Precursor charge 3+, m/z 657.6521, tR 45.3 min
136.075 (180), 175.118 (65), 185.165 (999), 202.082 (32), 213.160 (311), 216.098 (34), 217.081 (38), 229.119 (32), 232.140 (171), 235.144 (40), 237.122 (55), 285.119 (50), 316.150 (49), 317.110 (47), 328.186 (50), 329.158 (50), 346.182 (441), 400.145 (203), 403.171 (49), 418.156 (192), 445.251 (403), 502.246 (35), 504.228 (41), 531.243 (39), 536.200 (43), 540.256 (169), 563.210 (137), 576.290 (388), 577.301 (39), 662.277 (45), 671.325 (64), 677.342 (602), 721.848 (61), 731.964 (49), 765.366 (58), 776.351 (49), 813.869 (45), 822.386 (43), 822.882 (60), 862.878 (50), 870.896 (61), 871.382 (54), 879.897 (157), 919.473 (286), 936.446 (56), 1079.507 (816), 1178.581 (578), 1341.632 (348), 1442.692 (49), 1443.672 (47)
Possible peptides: {"VLDSNTYVC(cam)K(gg)TMVNGR": "99%"}
Modified residues: carbamidomethylation on C9 and a diglycine remnant of ubiquitin on K10; Theoretical neutral mass: 1969.9350 Da; Share of listed intensity explained: 88%; Bonds covered: 14 of 15; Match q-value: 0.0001; Precursor neutral mass: 1969.934 Da
Interpreted peaks:
136.075 180 imm(Y)
175.118 65 y1
185.165 999 a2
202.082 32 internal SN
213.160 311 b2
216.098 34 internal NT
217.081 38 unknown
229.119 32 internal LD
232.140 171 y2
235.144 40 unknown
237.122 55 unknown
285.119 50 unknown
316.150 49 internal LDS
317.110 47 internal DSN
328.186 50 b3
329.158 50 y3-NH3
346.182 441 y3
400.145 203 unknown
403.171 49 unknown
418.156 192 internal DSNT
445.251 403 y4
502.246 35 internal VC(cam)K(gg)
504.228 41 unknown
531.243 39 y8-H2O(2+)
536.200 43 unknown
540.256 169 y8(2+)
563.210 137 unknown
576.290 388 y5
577.301 39 unknown
662.277 45 unknown
671.325 64 y10(2+)
677.342 602 y6
721.848 61 y11(2+)
731.964 49 unknown
765.366 58 unknown
776.351 49 b7-NH3
813.869 45 y13-NH3(2+)
822.386 43 y13(2+)
822.882 60 y13(2+) isotope
862.878 50 unknown
870.896 61 y14-H2O(2+)
871.382 54 y14-NH3(2+)
879.897 157 y14(2+)
919.473 286 y7
936.446 56 y15(2+)
1079.507 816 y8
1178.581 578 y9
1341.632 348 y10
1442.692 49 y11
1443.672 47 unknown

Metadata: This one is from Mus musculus. Sample conditions: material: macrophages; treatment: lipopolysaccharide; extract: K-ε-GG ubiquitin remnant peptide enrichment. Digested with trypsin. Instrument: Q Exactive, HCD.